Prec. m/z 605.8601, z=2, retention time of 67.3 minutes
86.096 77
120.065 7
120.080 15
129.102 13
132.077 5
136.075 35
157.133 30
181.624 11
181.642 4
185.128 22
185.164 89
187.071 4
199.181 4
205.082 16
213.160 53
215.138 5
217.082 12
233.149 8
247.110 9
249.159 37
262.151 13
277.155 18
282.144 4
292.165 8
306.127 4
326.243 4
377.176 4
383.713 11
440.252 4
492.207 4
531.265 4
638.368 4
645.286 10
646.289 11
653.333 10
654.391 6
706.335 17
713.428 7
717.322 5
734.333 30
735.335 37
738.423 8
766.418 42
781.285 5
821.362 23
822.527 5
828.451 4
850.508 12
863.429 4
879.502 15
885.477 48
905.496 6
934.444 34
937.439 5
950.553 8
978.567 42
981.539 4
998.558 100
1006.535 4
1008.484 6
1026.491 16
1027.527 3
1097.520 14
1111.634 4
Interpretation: VILGDRPVQIT (confidence 99%)
Modified residues: none
Elemental formula: C54H95N15O16
Calculated mass: 1209.7081 Da
Precursor error: -2.0 ppm
Share of listed intensity explained: 43%
Peak identities:
86.096 77 imm(L/I)
120.065 7 y1
120.080 15 none
129.102 13 none
132.077 5 none
136.075 35 none
157.133 30 none
181.624 11 none
181.642 4 none
185.128 22 none
185.164 89 a2
187.071 4 none
199.181 4 none
205.082 16 none
213.160 53 b2
215.138 5 y2-H2O
217.082 12 none
233.149 8 y2
247.110 9 none
249.159 37 none
262.151 13 none
277.155 18 none
282.144 4 none
292.165 8 none
306.127 4 none
326.243 4 b3
377.176 4 none
383.713 11 none
440.252 4 none
492.207 4 none
531.265 4 none
638.368 4 none
645.286 10 none
646.289 11 none
653.333 10 none
654.391 6 b6
706.335 17 none
713.428 7 y6
717.322 5 none
734.333 30 none
735.335 37 none
738.423 8 none
766.418 42 none
781.285 5 none
821.362 23 none
822.527 5 none
828.451 4 y7
850.508 12 b8
863.429 4 none
879.502 15 none
885.477 48 y8
905.496 6 none
934.444 34 none
937.439 5 none
950.553 8 none
978.567 42 b9
981.539 4 y9-NH3
998.558 100 y9
1006.535 4 none
1008.484 6 none
1026.491 16 none
1027.527 3 none
1097.520 14 none
1111.634 4 y10

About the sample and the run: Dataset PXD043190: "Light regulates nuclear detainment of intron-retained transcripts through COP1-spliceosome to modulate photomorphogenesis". This sample is of Arabidopsis thaliana origin. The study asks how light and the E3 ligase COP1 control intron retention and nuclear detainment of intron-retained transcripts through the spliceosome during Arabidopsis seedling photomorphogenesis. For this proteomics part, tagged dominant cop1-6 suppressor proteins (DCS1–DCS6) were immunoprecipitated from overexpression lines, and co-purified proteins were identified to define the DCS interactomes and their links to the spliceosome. Sample details: genotype: DCS1 overexpression (YFP tag); treatment: immunoprecipitation bait DCS1 (YFP tag). Protein digestion was performed with trypsin. The instrument was Orbitrap Fusion, and the fragmentation method was HCD.